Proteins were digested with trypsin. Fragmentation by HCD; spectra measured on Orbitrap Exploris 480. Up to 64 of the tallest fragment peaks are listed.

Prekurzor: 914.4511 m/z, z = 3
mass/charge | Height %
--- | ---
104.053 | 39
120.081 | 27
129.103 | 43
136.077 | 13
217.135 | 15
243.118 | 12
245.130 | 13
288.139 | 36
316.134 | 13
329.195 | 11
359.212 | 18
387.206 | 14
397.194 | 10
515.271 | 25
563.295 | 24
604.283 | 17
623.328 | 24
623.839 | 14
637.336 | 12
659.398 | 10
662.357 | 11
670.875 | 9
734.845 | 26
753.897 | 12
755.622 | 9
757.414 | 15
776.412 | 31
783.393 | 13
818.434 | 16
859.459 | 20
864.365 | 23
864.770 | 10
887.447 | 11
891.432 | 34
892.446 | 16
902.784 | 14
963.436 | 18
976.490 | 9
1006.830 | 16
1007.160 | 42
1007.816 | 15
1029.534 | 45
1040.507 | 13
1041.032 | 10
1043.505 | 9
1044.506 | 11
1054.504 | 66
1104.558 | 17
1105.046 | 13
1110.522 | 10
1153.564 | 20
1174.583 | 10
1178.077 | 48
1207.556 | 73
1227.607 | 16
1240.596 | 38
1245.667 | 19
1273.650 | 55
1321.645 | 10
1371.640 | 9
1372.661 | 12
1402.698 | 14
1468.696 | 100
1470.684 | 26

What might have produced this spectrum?
1. VGMVFQRPNPFPMSVYDNVAYGPR (0.99)

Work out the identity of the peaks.
1468.70 y13, 1054.50 y9, 1273.65 b11, 1178.08 y20^2+, 1029.53 b9, 129.10 a2, 104.05 immonium M, 1240.60 y11, 288.14 b3, 891.43 y8, 776.41 y7, 120.08 immonium F, 734.85 y13^2+, 515.27 b9^2+, 563.30 y5, 1153.56 y10, 1245.67 a11, 359.21 a4, 1104.56 y19^2+, 818.43 b7, 1227.61 y21^2+, 217.14 internal-PF-28, 387.21 b4, 316.13 internal-PMS, 1040.51 b18^2+, 136.08 immonium Y, 245.13 internal-PF, 637.34 b11^2+, 662.36 y6, 329.20 y3, 1321.65 y23^2+, 1371.64 y12

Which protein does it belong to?
Phosphate ABC transporter ATP-binding protein (GFC01_13030, A0A6N7IUD0, Desulfofundulus thermobenzoicus), residues 78 to 101; the same sequence is also encoded elsewhere (other genes: 1).

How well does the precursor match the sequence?
Theoretical m/z = 914.4491, thus error = +2.2 ppm.